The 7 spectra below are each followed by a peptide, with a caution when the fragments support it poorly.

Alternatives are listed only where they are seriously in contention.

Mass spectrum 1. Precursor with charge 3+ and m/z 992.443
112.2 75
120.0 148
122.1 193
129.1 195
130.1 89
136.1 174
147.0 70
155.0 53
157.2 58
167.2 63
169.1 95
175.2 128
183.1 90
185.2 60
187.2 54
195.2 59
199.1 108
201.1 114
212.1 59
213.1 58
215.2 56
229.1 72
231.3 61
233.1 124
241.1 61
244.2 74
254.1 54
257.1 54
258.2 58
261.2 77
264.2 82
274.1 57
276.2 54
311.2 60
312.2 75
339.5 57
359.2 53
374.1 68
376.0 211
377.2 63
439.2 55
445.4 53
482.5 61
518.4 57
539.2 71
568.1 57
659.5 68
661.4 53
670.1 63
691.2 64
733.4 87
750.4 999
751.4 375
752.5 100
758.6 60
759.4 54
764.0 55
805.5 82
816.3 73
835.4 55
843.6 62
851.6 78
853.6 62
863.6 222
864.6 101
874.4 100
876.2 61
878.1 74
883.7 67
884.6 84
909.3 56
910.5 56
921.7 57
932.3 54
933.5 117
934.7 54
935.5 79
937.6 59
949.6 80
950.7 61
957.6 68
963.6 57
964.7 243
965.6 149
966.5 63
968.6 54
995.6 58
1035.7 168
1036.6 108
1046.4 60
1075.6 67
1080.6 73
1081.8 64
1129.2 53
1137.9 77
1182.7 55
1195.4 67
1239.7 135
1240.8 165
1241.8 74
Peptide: LDPYDSS[Phospho]EDDKEYVGFATLPNQVHR, 0.65; or LDPYDS[Phospho]SEDDKEYVGFATLPNQVHR, 0.30
Marked peaks, taking the likeliest candidate:
y1: 175.2
y2: 312.2
y6: 750.4
y6++: 376.0
y7: 863.6
y8: 964.7
y9: 1035.7
y10: 1182.7
y11: 1239.7
y16++: 937.6
b2: 229.1
y6-NH3: 733.4
b17-H3PO4++: 957.6
imm(F): 120.0
imm(Y): 136.1
y7 isotope: 864.6
y8 isotope: 965.6
y9 isotope: 1036.6

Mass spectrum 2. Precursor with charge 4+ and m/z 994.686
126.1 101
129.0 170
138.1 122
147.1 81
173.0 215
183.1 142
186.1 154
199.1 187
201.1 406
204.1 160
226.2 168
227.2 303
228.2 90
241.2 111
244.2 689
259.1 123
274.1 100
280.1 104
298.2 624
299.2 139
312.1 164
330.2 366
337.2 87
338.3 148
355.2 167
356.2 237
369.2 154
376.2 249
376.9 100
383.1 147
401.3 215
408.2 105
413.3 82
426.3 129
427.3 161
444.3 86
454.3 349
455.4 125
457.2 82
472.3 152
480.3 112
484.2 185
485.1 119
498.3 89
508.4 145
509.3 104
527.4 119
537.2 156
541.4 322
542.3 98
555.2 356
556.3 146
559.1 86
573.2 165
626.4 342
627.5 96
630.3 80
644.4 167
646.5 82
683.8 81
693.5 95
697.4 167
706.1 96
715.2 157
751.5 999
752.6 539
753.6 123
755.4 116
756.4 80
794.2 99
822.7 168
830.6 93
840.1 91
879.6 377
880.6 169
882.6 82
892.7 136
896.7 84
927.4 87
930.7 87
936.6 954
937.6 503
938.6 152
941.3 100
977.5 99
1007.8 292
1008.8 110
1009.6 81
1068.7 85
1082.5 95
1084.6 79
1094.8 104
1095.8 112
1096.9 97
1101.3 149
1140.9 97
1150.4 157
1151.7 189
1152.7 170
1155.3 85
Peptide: AEEAATAAGADGERSGEEEEEEPEAAGT[Phospho]GSAGGAPLSPLPK, 0.65; or AEEAATAAGADGERS[Phospho]GEEEEEEPEAAGTGSAGGAPLSPLPK, 0.20; or AEEAATAAGADGERSGEEEEEEPEAAGTGS[Phospho]AGGAPLSPLPK, 0.15
Marked peaks, taking the likeliest candidate:
y2: 244.2
y4: 454.3
y5: 541.4
y7: 751.5
y8: 822.7
y9: 879.6
y10: 936.6
y12: 1094.8
y13: 1151.7
b2: 201.1
b3: 330.2
b4: 401.3
b5: 472.3
b6: 573.2
b7: 644.4
y2-H2O: 226.2
y2-NH3: 227.2
b2-H2O: 183.1
b7-H2O: 626.4
b8-H2O: 697.4
a5: 444.3
y4 isotope: 455.4
y5 isotope: 542.3
b7-H2O isotope: 627.5
y7 isotope: 752.6
y9 isotope: 880.6
y10 isotope: 937.6
y13 isotope: 1152.7

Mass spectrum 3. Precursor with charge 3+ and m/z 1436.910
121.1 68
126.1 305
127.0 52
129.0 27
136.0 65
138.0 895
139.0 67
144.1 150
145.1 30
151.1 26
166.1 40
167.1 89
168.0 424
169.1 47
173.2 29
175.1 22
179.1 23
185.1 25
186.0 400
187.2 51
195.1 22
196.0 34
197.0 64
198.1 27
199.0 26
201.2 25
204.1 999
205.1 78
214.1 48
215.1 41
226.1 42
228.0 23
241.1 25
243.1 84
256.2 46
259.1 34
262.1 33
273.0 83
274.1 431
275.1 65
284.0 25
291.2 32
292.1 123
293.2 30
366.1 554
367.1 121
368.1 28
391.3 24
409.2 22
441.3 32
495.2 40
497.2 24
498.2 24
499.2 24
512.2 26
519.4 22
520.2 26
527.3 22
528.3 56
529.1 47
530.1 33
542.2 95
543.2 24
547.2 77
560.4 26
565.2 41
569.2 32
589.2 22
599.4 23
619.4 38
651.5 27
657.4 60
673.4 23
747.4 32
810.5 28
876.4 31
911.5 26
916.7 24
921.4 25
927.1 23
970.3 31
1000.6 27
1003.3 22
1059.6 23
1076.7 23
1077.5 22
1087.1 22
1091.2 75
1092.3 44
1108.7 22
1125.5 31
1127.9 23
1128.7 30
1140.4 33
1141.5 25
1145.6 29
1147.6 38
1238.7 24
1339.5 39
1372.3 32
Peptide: none found

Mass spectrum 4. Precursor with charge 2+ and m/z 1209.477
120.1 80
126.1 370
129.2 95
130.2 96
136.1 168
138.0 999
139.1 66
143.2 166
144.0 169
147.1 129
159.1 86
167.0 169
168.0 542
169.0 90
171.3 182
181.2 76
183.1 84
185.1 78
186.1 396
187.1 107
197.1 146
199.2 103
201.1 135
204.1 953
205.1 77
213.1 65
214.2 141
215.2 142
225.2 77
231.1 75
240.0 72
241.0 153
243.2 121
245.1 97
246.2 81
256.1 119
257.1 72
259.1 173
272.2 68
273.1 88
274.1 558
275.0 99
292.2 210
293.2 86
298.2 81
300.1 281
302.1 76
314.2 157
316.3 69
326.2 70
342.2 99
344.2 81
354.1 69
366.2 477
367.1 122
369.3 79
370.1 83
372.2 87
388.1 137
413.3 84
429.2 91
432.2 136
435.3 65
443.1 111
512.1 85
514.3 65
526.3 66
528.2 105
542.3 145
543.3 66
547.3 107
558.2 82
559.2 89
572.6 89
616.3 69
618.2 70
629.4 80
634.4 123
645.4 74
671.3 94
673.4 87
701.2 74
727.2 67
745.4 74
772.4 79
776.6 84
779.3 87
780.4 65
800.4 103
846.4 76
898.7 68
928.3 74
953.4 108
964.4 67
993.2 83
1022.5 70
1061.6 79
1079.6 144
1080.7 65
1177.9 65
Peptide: unidentified

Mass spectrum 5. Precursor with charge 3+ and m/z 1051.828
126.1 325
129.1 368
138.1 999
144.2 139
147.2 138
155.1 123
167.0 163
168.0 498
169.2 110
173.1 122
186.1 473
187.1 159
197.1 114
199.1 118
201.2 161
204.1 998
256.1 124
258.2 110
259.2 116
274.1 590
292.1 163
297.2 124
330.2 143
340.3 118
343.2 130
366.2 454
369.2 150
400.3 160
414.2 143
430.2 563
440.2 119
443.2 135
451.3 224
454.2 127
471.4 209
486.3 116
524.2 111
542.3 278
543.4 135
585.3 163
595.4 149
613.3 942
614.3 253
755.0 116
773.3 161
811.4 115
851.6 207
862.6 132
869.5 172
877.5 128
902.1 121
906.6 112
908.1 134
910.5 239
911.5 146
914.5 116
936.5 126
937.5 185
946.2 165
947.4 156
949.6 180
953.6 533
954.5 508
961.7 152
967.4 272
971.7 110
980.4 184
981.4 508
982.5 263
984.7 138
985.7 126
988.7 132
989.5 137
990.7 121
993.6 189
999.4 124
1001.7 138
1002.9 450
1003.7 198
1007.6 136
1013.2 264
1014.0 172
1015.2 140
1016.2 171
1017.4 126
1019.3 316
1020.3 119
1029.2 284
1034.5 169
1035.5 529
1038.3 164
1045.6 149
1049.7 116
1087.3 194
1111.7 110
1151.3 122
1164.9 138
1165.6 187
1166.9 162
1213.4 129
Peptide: KAEAAAAPTVAPGPAQPGHVS[Phospho]PTPATTS[Phospho]PGEK, 0.65; or KAEAAAAPTVAPGPAQPGHVSPT[Phospho]PATTS[Phospho]PGEK, 0.15; or KAEAAAAPTVAPGPAQPGHVS[Phospho]PTPATT[Phospho]SPGEK, 0.10
Marked peaks, taking the likeliest candidate:
y1: 147.2
y4: 430.2
y9: 967.4
y11: 1165.6
b5: 471.4
b6: 542.3
b7: 613.3
b9: 811.4
b10: 910.5
b11: 981.4
y1-H2O: 129.1
y2-NH3: 259.2
y9-H3PO4: 869.5
b5-NH3: 454.2
b21-H3PO4++: 946.2
b4 or y7++: 400.3
prec-H3PO4+++: 1019.3
b6 isotope: 543.4
b7 isotope: 614.3
b11 isotope: 982.5

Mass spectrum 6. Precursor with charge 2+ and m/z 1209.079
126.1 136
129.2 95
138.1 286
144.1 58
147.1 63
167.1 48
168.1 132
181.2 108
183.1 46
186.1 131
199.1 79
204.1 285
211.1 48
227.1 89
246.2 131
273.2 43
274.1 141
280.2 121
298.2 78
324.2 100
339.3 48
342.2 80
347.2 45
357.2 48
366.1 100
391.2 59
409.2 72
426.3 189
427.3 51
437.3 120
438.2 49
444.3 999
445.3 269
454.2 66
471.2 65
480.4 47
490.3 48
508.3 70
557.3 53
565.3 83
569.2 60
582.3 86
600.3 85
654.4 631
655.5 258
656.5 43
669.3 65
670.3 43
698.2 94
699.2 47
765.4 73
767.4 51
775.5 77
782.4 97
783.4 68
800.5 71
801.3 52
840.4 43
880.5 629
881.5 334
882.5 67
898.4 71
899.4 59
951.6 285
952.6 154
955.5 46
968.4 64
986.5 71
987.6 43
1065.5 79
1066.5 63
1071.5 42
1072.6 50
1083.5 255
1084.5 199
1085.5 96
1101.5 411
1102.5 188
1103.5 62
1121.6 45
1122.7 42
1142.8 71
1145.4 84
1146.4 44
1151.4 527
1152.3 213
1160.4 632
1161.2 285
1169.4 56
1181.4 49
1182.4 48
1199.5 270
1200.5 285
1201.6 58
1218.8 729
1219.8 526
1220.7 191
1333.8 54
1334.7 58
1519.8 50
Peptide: KGSS[Phospho]EESLGEDPGLAPEPLPTVK, 0.70; or KGS[Phospho]SEESLGEDPGLAPEPLPTVK, 0.25
Marked peaks, taking the likeliest candidate:
y1: 147.1
y2: 246.2
y3: 347.2
y4: 444.3
y5: 557.3
y6: 654.4
y8: 880.5
y9: 951.6
y11: 1121.6
y12: 1218.8
y13: 1333.8
y15: 1519.8
y22++: 1145.4
b2: 186.1
b3: 273.2
b5: 569.2
b6: 698.2
b8: 898.4
b9: 955.5
b10: 1084.5
b11: 1199.5
y1-H2O: 129.2
y4-H2O: 426.3
y7-H2O: 765.4
b2-H2O: 168.1
b4-H3PO4: 342.2
b5-H3PO4: 471.2
b6-H3PO4: 600.3
b7-H2O: 767.4
b8-H3PO4: 800.5
b10-H3PO4: 986.5
b11-H3PO4: 1101.5
b11-H2O: 1181.4
prec-H3PO4++: 1160.4
y4 isotope: 445.3
y6 isotope: 655.5
b6 isotope: 699.2
y8 isotope: 881.5
y9 isotope: 952.6
b10-H3PO4 isotope: 987.6
b10 isotope: 1085.5
b11-H3PO4 isotope: 1102.5
y12 isotope: 1219.8

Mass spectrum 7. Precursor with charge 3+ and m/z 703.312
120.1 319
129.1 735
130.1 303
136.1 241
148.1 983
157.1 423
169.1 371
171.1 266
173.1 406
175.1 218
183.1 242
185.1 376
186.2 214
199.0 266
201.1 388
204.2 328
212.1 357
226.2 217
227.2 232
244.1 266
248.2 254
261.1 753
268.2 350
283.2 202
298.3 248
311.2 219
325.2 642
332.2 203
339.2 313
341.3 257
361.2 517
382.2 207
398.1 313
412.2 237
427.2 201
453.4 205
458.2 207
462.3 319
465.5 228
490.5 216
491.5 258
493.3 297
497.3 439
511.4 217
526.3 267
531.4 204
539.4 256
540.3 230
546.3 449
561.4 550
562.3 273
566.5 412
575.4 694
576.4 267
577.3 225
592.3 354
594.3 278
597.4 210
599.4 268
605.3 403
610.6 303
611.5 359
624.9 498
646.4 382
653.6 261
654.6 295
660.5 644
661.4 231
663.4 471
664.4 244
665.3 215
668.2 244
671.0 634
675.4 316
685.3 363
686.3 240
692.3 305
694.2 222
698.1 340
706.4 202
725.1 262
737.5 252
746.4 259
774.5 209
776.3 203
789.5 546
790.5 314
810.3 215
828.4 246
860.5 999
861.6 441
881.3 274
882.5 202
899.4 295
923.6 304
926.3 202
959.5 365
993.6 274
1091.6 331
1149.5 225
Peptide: no reliable match

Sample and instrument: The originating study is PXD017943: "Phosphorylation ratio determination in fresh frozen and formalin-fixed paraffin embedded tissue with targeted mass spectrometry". The sample was prepared from Homo sapiens. The data come from Orbitrap Fusion Lumos. Fragment m/z values are accurate only to about 0.5.